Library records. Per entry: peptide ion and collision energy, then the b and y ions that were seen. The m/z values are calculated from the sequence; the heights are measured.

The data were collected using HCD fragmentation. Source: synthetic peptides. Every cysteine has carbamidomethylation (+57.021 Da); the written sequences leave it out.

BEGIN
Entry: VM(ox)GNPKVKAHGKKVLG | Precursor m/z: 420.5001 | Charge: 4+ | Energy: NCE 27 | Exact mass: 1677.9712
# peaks
(189.123 | 50) [y2]
(247.111 | 29) [b2]
(301.205 | 15) [y6^2]
(346.226 | 6) [y10^3]
(360.199 | 16) [b10^3]
(369.735 | 28) [y7^2]
(405.253 | 31) [y8^2]
(418.175 | 14) [b4]
(421.275 | 114) [y12^3]
(459.289 | 16) [y13^3]
(464.603 | 9) [b13^3]
(469.301 | 25) [y9^2]
(478.296 | 353) [y14^3]
(497.626 | 25) [b14^3]
(518.835 | 80) [y10^2]
(527.308 | 999) [y15^3]
(582.882 | 10) [y11^2]
(601.403 | 33) [y6]
(631.409 | 104) [y12^2]
(688.430 | 10) [y13^2]
(696.401 | 31) [b13^2]
(716.941 | 12) [y14^2]
(738.462 | 11) [y7]
(809.499 | 8) [y8]
END

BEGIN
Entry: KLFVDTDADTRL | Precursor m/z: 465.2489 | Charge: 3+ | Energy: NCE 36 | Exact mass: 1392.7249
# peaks
(132.102 | 21) [y1]
(242.186 | 44) [b2]
(288.161 | 5) [y5^2]
(288.203 | 44) [y2]
(389.251 | 999) [y3]
(389.255 | 999) [b3]
(488.323 | 133) [b4]
(504.278 | 439) [y4]
(575.315 | 267) [y5]
(603.350 | 151) [b5]
(690.342 | 156) [y6]
(704.398 | 27) [b6]
(791.389 | 24) [y7]
(819.425 | 89) [b7]
(906.416 | 8) [y8]
END

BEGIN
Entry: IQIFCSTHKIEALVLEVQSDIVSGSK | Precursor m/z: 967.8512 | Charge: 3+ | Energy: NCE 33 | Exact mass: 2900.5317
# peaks
(147.113 | 116) [y1]
(242.150 | 999) [b2]
(291.166 | 106) [y3]
(355.234 | 278) [b3]
(378.198 | 351) [y4]
(477.267 | 219) [y5]
(590.351 | 93) [y6]
(679.350 | 76) [b11^2]
(705.378 | 105) [y7]
(714.869 | 255) [b12^2]
(771.411 | 300) [b13^2]
(792.410 | 380) [y8]
(820.945 | 94) [b14^2]
(920.468 | 315) [y9]
(942.008 | 72) [b16^2]
(1019.537 | 352) [y10]
(1148.579 | 317) [y11]
(1261.663 | 287) [y12]
(1360.732 | 141) [y13]
END

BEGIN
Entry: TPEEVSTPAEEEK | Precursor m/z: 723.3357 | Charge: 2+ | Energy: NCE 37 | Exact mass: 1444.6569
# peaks
(147.113 | 115) [y1]
(199.108 | 510) [b2]
(276.155 | 131) [y2]
(328.150 | 269) [b3]
(351.669 | 16) [y6^2]
(405.198 | 139) [y3]
(457.193 | 345) [b4]
(534.241 | 156) [y4]
(605.278 | 68) [y5]
(643.293 | 38) [b6]
(672.812 | 43) [y12^2]
(702.330 | 999) [y6]
(744.341 | 26) [b7]
(803.378 | 178) [y7]
(890.410 | 479) [y8]
(912.431 | 9) [b9]
(989.479 | 241) [y9]
(1118.521 | 194) [y10]
(1247.564 | 128) [y11]
(1344.617 | 7) [y12]
END

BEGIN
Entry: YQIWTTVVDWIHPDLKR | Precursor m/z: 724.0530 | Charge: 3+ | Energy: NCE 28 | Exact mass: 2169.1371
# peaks
(175.119 | 69) [y1]
(292.129 | 891) [b2]
(383.222 | 12) [y6^2]
(405.213 | 195) [b3]
(416.298 | 50) [y3]
(532.804 | 68) [y8^2]
(590.317 | 43) [y9^2]
(591.293 | 49) [b4]
(628.378 | 284) [y5]
(639.851 | 135) [y10^2]
(689.385 | 98) [y11^2]
(739.909 | 274) [y12^2]
(765.437 | 253) [y6]
(790.433 | 553) [y13^2]
(878.521 | 80) [y7]
(883.473 | 999) [y14^2]
(940.015 | 888) [y15^2]
(1064.600 | 102) [y8]
(1179.627 | 131) [y9]
(1278.695 | 83) [y10]
END

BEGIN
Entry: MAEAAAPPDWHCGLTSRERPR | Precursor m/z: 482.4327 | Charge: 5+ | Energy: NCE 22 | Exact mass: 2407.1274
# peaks
(175.119 | 5) [y1]
(203.085 | 78) [b2]
(332.127 | 51) [b3]
(403.165 | 60) [b4]
(411.216 | 12) [y10^3]
(451.252 | 8) [y7^2]
(456.902 | 19) [y11^3]
(474.202 | 186) [b5]
(518.928 | 82) [y12^3]
(536.305 | 14) [y9^2]
(545.239 | 146) [b6]
(557.271 | 53) [y13^3]
(589.622 | 915) [y14^3]
(616.320 | 53) [y10^2]
(621.973 | 999) [y15^3]
(645.652 | 105) [y16^3]
(669.331 | 34) [y17^3]
(684.849 | 13) [y11^2]
(693.010 | 46) [y18^3]
(777.889 | 12) [y12^2]
(883.929 | 14) [y14^2]
(932.455 | 10) [y15^2]
END

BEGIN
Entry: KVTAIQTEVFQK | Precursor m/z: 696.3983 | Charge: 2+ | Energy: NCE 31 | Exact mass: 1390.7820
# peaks
(147.113 | 165) [y1]
(228.171 | 233) [b2]
(275.171 | 164) [y2]
(329.218 | 106) [b3]
(400.255 | 119) [b4]
(422.240 | 356) [y3]
(436.248 | 26) [b8^2]
(485.782 | 23) [b9^2]
(496.774 | 13) [y8^2]
(513.340 | 188) [b5]
(521.308 | 207) [y4]
(559.316 | 12) [b10^2]
(632.351 | 29) [y11^2]
(641.398 | 75) [b6]
(650.351 | 105) [y5]
(742.446 | 48) [b7]
(751.398 | 294) [y6]
(871.488 | 170) [b8]
(879.457 | 399) [y7]
(970.557 | 238) [b9]
(992.541 | 351) [y8]
(1063.578 | 268) [y9]
(1117.625 | 168) [b10]
(1164.626 | 999) [y10]
(1245.684 | 71) [b11]
(1263.694 | 254) [y11]
END

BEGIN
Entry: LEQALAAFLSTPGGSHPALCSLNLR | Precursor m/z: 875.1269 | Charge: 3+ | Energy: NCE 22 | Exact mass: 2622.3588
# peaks
(175.119 | 3) [y1]
(243.134 | 15) [b2]
(371.193 | 27) [b3]
(442.230 | 45) [b4]
(555.314 | 52) [b5]
(626.351 | 57) [b6]
(691.354 | 4) [y13^2]
(697.388 | 55) [b7]
(739.880 | 119) [y14^2]
(762.393 | 3) [y6]
(790.404 | 96) [y15^2]
(790.907 | 79) [b16^2]
(833.920 | 152) [y16^2]
(844.456 | 49) [b8]
(875.477 | 999) [y7]
(890.462 | 126) [y17^2]
(946.514 | 4) [y8]
(957.540 | 45) [b9]
(963.996 | 139) [y18^2]
(999.515 | 146) [y19^2]
(1035.033 | 143) [y20^2]
(1043.567 | 12) [y9]
(1044.572 | 22) [b10]
(1091.576 | 38) [y21^2]
(1127.094 | 28) [y22^2]
(1145.620 | 4) [b11]
(1191.123 | 10) [y23^2]
(1478.753 | 4) [y14]
END

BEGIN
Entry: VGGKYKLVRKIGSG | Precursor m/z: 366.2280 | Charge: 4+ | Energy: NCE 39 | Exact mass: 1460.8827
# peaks
(157.097 | 44) [b2]
(163.071 | 492) [y2]
(214.119 | 11) [b3]
(220.093 | 75) [y3]
(309.190 | 15) [y6^2]
(333.177 | 26) [y4]
(358.724 | 28) [y7^2]
(414.940 | 37) [b11^3]
(415.266 | 175) [y8^2]
(416.931 | 22) [y11^3]
(423.266 | 17) [b8^2]
(435.938 | 78) [y12^3]
(454.945 | 67) [y13^3]
(461.272 | 136) [y5]
(479.314 | 472) [y9^2]
(560.846 | 381) [y10^2]
(617.373 | 199) [y6]
(624.893 | 23) [y11^2]
(653.404 | 15) [y12^2]
(716.441 | 490) [y7]
(829.525 | 999) [y8]
(957.620 | 187) [y9]
(1120.684 | 58) [y10]
END

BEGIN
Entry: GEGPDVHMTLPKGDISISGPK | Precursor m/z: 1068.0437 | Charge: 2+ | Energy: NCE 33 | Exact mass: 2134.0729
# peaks
(244.166 | 166) [y2]
(301.187 | 231) [y3]
(388.219 | 407) [y4]
(501.303 | 118) [y5]
(555.241 | 47) [b6]
(588.335 | 154) [y6]
(692.300 | 350) [b7]
(701.419 | 225) [y7]
(790.927 | 270) [y15^2]
(823.340 | 252) [b8]
(840.461 | 162) [y16^2]
(873.468 | 177) [y9]
(924.388 | 182) [b9]
(946.501 | 46) [y18^2]
(975.012 | 200) [y19^2]
(1037.472 | 360) [b10]
(1098.615 | 999) [y11]
(1211.699 | 131) [y12]
(1312.747 | 240) [y13]
(1443.788 | 249) [y14]
(1580.846 | 59) [y15]
END

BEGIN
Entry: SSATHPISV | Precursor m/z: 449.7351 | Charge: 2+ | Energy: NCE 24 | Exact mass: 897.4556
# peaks
(118.086 | 297) [y1]
(175.071 | 576) [b2]
(205.118 | 765) [y2]
(246.108 | 23) [b3]
(318.202 | 7) [y3]
(347.156 | 16) [b4]
(347.680 | 59) [b7^2]
(362.703 | 30) [y7^2]
(391.196 | 131) [b8^2]
(406.219 | 77) [y8^2]
(415.255 | 245) [y4]
(484.215 | 185) [b5]
(552.314 | 69) [y5]
(581.268 | 44) [b6]
(653.362 | 263) [y6]
(694.352 | 680) [b7]
(724.399 | 999) [y7]
(781.384 | 406) [b8]
(811.431 | 190) [y8]
END

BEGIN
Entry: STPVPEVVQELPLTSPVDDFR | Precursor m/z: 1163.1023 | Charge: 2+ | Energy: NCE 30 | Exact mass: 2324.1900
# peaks
(175.119 | 36) [y1]
(189.087 | 20) [b2]
(286.140 | 89) [b3]
(322.187 | 316) [y2]
(385.208 | 93) [b4]
(437.214 | 133) [y3]
(482.261 | 4) [b5]
(552.241 | 23) [y4]
(611.304 | 18) [b6]
(651.310 | 6) [y5]
(710.372 | 43) [b7]
(748.362 | 192) [y6]
(809.440 | 21) [b8]
(835.394 | 169) [y7]
(936.442 | 115) [y8]
(971.002 | 97) [y17^2]
(1049.526 | 44) [y9]
(1066.542 | 33) [b10]
(1069.062 | 25) [y19^2]
(1146.579 | 999) [y10]
(1179.626 | 21) [b11]
(1259.663 | 204) [y11]
(1388.706 | 133) [y12]
(1516.764 | 122) [y13]
(1615.833 | 120) [y14]
(1714.901 | 21) [y15]
(1843.944 | 4) [y16]
(1940.996 | 68) [y17]
END

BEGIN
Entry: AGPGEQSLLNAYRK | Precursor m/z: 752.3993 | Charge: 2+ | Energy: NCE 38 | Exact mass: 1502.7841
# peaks
(129.066 | 40) [b2]
(147.113 | 38) [y1]
(226.119 | 64) [b3]
(283.140 | 99) [b4]
(303.214 | 105) [y2]
(412.183 | 369) [b5]
(466.277 | 143) [y3]
(537.314 | 216) [y4]
(540.241 | 27) [b6]
(546.812 | 21) [y9^2]
(611.333 | 21) [y10^2]
(639.844 | 31) [y11^2]
(651.357 | 514) [y5]
(688.370 | 368) [y12^2]
(716.881 | 105) [y13^2]
(764.441 | 563) [y6]
(877.525 | 393) [y7]
(964.557 | 999) [y8]
(1092.616 | 667) [y9]
(1221.659 | 192) [y10]
(1278.680 | 387) [y11]
(1375.733 | 51) [y12]
END